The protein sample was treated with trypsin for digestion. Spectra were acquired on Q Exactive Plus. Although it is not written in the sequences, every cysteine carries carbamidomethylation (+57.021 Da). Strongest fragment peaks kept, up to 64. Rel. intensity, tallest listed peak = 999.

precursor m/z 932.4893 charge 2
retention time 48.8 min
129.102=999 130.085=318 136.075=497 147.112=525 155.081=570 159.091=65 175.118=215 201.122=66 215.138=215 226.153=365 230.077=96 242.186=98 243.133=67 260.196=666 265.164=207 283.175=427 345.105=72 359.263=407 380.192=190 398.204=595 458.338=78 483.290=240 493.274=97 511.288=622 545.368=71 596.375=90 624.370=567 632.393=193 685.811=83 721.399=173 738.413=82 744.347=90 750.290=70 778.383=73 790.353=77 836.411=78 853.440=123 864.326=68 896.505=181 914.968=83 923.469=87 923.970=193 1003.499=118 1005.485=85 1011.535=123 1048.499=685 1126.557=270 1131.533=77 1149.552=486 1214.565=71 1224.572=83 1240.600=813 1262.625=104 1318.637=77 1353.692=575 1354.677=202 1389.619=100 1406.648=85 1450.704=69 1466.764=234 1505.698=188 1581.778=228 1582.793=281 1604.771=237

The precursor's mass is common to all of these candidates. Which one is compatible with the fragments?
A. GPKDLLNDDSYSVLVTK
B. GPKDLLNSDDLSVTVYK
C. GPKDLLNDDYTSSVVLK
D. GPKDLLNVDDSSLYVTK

Answer: C (GPKDLLNDDYTSSVVLK).

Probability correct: 99%
Matched peaks: y1-H2O = 129.102 | y1-NH3 = 130.085 | imm Y = 136.075 | y1 = 147.112 | b2 = 155.081 | int(PK) = 226.153 | int(ND) = 230.077 | y2-H2O = 242.186 | y2 = 260.196 | b3-H2O = 265.164 | b3 = 283.175 | int(NDD) = 345.105 | y3 = 359.263 | b4-H2O = 380.192 | b4 = 398.204 | y4 = 458.338 | a5 = 483.290 | b5-H2O = 493.274 | b5 = 511.288 | y5 = 545.368 | a6 = 596.375 | b6 = 624.370 | y6 = 632.393 | b7 = 738.413 | b14-H2O++ = 744.347 | b8-NH3 = 836.411 | b8 = 853.440 | y8 = 896.505 | prec-H2O++ = 923.469 | prec-NH3++ = 923.970 | y9 = 1011.535 | y10 = 1126.557 | b10 = 1131.533 | b11-H2O = 1214.565 | y11 = 1240.600 | y12 = 1353.692 | b13-NH3 = 1389.619 | b13 = 1406.648 | y13 = 1466.764 | b14 = 1505.698 | y14 = 1581.778 | y14 13C = 1582.793 | b15 = 1604.771